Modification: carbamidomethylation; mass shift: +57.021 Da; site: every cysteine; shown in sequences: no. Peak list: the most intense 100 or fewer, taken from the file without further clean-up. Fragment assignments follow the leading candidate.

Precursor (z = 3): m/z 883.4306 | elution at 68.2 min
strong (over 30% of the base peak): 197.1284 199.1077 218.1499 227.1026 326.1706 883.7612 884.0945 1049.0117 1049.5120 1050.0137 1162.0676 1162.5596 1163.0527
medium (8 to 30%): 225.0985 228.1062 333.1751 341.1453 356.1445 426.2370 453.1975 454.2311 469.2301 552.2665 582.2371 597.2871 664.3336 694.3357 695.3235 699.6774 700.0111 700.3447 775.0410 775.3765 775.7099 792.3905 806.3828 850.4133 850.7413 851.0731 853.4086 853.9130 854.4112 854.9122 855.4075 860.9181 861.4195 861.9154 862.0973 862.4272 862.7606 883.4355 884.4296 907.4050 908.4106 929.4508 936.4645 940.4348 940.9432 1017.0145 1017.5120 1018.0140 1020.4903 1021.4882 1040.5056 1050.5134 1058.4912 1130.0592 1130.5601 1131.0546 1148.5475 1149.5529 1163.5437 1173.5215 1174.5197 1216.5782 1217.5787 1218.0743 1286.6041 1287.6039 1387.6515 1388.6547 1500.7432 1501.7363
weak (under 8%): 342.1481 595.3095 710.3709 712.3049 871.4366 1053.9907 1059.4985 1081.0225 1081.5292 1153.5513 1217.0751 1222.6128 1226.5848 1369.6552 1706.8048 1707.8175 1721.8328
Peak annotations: {"218.1499": "y2 +AK", "333.1751": "y3 +D", "664.3336": "y6 +AM(ox)L", "792.3905": "y7 +Q", "929.4508": "y8 +H", "1058.4912": "y9 +E", "1173.5215": "y10 +D", "1286.6041": "y11 +L", "1387.6515": "y12 +T", "694.3357": "y12++", "1500.7432": "y13 +L", "871.4366": "y15++ +IQ", "1049.0117": "y18++ +PEE", "1162.0676": "y20++ +PE", "775.0410": "y20+++", "1226.5848": "y21++ +E", "850.4133": "y22+++ +P", "197.1284": "b2 +VP", "326.1706": "b3 +E", "552.2665": "b5 +PE", "907.4050": "b8 +PEE", "1020.4903": "b9 +I", "1148.5475": "b10 +Q", "1222.6128": "y11-CH4SO", "806.3828": "y14-NH3++", "1017.0145": "y18-CH4SO++", "1040.5056": "y18-NH3++", "1130.0592": "y20-CH4SO++", "1153.5513": "y20-NH3++", "862.0973": "parent-CH4SO+++", "883.4355": "parent+++", "199.1077": "PE-CO internal", "227.1026": "PE internal", "356.1445": "EPE internal", "453.1975": "PEPE internal", "469.2301": "PEEI internal", "582.2371": "PEPEE internal", "597.2871": "PEEIQ internal", "695.3235": "PEPEEI internal", "710.3709": "PEEIQL internal", "228.1062": "PE internal 13C", "775.3765": "y20+++ 13C", "775.7099": "y20+++ 13C2", "850.7413": "y22+++ 13C", "851.0731": "y22+++ 13C2", "862.4272": "parent-CH4SO+++ 13C", "862.7606": "parent-CH4SO+++ 13C2", "908.4106": "b8 13C", "1017.5120": "y18-CH4SO++ 13C", "1018.0140": "y18-CH4SO++ 13C2", "1021.4882": "b9 13C", "1049.5120": "y18++ 13C", "1050.0137": "y18++ 13C2", "1050.5134": "y18++ 13C3", "1059.4985": "y9 13C", "1130.5601": "y20-CH4SO++ 13C", "1131.0546": "y20-CH4SO++ 13C2", "1149.5529": "b10 13C", "1162.5596": "y20++ 13C", "1163.0527": "y20++ 13C2", "1174.5197": "y10 13C", "1287.6039": "y11 13C", "1388.6547": "y12 13C", "1501.7363": "y13 13C"}
Peptide call: VPEPEPEEIQLTLDEHQAM(ox)LDAK (confidence 99%)
Modified residues: oxidation on M19
Formula: C114H182N28O42S
Calculated mass: 2647.2687 Da
Precursor mass error: +0.5 ppm
Matched intensity: 72%
Backbone bonds with an ion: 16 of 22
Taxon: Ectocarpus siliculosus
Stretches of unproven order: P4-E5, P6-E8, A18-L20, A22-K23

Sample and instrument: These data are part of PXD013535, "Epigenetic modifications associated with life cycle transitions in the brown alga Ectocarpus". The sample was taken from Ectocarpus siliculosus. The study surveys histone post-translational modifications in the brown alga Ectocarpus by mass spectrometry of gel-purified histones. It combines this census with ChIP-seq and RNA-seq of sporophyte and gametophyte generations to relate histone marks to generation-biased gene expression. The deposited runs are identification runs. Recorded for this sample: strain: Ec32; material: histones from isolated nuclei; extract: acid-extracted histones, SDS-PAGE gel band, protease digest. The protein sample was treated with trypsin for digestion. Tandem mass spectra were obtained on Q Exactive HF-X by means of HCD fragmentation.